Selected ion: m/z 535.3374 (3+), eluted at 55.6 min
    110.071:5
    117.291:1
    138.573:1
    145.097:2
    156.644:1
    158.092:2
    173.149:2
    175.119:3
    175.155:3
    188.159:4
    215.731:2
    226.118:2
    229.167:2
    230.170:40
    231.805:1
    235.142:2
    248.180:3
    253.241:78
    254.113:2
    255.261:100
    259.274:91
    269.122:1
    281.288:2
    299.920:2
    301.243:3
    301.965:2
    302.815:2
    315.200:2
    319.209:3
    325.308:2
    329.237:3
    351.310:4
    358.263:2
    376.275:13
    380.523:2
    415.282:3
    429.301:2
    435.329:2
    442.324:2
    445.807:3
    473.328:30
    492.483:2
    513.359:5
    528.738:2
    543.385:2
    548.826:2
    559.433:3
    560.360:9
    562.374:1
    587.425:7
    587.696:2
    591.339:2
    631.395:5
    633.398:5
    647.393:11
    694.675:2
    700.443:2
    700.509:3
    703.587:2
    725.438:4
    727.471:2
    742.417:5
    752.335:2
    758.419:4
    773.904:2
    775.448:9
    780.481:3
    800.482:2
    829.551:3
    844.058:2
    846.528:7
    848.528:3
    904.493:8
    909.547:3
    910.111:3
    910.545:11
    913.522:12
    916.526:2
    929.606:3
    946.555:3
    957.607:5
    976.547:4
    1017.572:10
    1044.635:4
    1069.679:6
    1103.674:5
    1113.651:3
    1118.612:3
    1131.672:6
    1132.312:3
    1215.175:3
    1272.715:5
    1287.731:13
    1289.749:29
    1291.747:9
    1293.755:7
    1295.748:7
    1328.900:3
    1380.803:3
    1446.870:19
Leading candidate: [TMT6plex]-K[TMT6plex]LEQSSPK[TMT6plex], 0.99
PTMs: a TMT 6/10/11-plex tag on the N-terminus, a TMT 6/10/11-plex tag on K1 and a TMT 6/10/11-plex tag on K8
Precursor mass error: -0.6 ppm
Matched intensity: 24%
Bonds covered: 7 of 7
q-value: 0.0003
Protein: Microtubule-associated protein (MGAL_10B025364, A0A8B6F2Y5)
Location: 1652-1659
Observed mass: 1602.990 Da
Order not fixed by the main ion series: none
Annotation: [(230.17, "intact tag"), (473.33, "y2"), (376.28, "y1"), (647.39, "y4"), (1017.57, "y7"), (560.36, "y3"), (775.45, "y5"), (904.49, "y6"), (587.43, "b1"), (1131.67, "b6"), (957.61, "b4"), (1103.67, "a6"), (1044.64, "b5"), (758.42, "y5-NH3"), (829.55, "b3"), (1113.65, "b6-H2O"), (415.28, "b3++"), (559.43, "a1"), (700.51, "b2"), (358.26, "y1-H2O")]

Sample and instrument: The sample was prepared from Mytilus galloprovincialis. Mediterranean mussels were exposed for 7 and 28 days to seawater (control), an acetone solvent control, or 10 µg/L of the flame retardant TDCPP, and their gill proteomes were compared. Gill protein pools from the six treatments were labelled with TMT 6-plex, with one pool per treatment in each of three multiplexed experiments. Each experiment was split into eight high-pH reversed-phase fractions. Sample details: run type: fraction series; material: gills; mixed conditions: control, solvent control (acetone) and TDCPP 10 µg/L at 7 and 28 days; extract: high pH reversed-phase peptide fraction; fraction: fraction 6. The proteins had been digested by trypsin. Mass spectrometer used: LTQ Orbitrap Elite.